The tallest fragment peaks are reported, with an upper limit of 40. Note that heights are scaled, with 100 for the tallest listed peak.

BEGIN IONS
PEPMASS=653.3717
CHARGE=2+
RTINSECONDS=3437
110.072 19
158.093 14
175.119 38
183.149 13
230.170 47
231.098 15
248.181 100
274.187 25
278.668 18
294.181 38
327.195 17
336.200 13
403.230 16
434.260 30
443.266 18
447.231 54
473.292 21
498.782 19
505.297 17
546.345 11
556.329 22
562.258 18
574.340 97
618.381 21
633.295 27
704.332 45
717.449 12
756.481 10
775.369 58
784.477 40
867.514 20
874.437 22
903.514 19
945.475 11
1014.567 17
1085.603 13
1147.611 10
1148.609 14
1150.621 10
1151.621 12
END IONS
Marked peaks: y1 +R at 175.119, y2 +V at 274.187, y3 +E at 403.230, b2 +[TMT6plex]-GF at 434.260, b3 +A at 505.297, b4 +I at 618.381, b5 +V at 717.449, b7 +AD at 903.514, y1-NH3 at 158.093, tag ion at 230.170
Leading candidate: [TMT6plex]-GFAIVADEVR
Est. probability: 0.99
Other candidates: none found
Mods: a TMT 6/10/11-plex tag on the N-terminus
Formula: C56[13C]4H97N14[15N]O17
Theoretical neutral mass: 1304.7291 Da
Precursor mass error: -0.2 ppm
Matched intensity: 23%
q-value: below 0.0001
Protein's organism: Synechococcus elongatus
Neutral mass: 1304.729 Da

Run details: Organism: Synechococcus elongatus PCC 7942 = FACHB-805. Acetone precipitation, TFE-assisted reduction/alkylation, trypsin/LysC digestion, C18 StageTip cleanup, TMT labelling and pooling; nanoLC C18 125-min gradient on Q Exactive HF-X, top-15 HCD DDA. The protein sample was treated with trypsin for digestion.